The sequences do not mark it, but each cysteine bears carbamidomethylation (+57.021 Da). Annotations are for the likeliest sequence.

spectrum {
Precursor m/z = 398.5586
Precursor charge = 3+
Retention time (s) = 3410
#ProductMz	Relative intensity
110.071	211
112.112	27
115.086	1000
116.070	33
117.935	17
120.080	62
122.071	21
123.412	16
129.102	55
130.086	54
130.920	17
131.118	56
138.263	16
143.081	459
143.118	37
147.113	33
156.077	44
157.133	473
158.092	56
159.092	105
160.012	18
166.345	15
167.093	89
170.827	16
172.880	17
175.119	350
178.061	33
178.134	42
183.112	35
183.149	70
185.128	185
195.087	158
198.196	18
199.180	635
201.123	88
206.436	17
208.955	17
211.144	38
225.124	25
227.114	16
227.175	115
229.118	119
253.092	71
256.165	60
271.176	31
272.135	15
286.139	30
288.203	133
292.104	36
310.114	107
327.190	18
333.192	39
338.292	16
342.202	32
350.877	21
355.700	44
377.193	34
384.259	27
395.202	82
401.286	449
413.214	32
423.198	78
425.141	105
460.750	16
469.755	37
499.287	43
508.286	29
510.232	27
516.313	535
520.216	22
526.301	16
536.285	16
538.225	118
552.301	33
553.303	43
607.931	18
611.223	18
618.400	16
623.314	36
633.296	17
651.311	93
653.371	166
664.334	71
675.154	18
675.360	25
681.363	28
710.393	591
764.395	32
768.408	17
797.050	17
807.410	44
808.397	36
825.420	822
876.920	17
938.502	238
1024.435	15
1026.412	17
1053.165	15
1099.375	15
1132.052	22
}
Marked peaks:
ion	m/z
Imm-H	110.071
a(2)	115.086
b(2)	143.081
internal AL-CO	157.133
y(1)-NH3	158.092
internal GH-CO	167.093
y(1)	175.119
internal AL	185.128
internal GH	195.087
internal LL-CO	199.180
internal LD-CO	201.123
internal LL	227.175
internal LD	229.118
internal HD	253.092
b(3)	256.165
y(2)-NH3	271.176
internal LDG	286.139
y(2)	288.203
internal DGH	310.114
y(5)++	327.190
internal LLD	342.202
y(6)++	355.700
y(3)-NH3	384.259
y(3)	401.286
y(7)++	413.214
internal LDGH	423.198
internal DGHD	425.141
y(8)-H2O++	460.750
y(8)++	469.755
y(4)-NH3	499.287
y(4)	516.313
y(9)++	526.301
y(10)-NH3++	553.303
y(5)	653.371
y(6)	710.393
y(7)-H2O	807.410
y(7)-NH3	808.397
y(7)	825.420
y(8)	938.502
Proposed sequence: AALLDGHDLLR (very high)
Modifications: none
Calculated monoisotopic mass: 1192.6564 Da
Error: -2.0 ppm
Backbone bonds with an ion: 9 of 10
Protein match: C-type lectin domain family 4 member G (CLEC4G, Q6UXB4)
Measured neutral mass: 1192.654 Da
Order not shown by the fragments: none

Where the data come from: Sample source (organism): Homo sapiens. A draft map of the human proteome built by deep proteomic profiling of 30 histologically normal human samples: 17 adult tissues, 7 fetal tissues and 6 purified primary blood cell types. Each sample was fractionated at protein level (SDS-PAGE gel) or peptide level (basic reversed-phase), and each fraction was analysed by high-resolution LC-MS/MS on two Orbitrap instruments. The sample: clinical group: histologically normal; time: adult; material: liver; extract: basic reversed-phase peptide fractionation; method: basic reversed-phase fractionation, LTQ Orbitrap Elite; fraction: 23. Digestion: trypsin. Ions fragmented via HCD.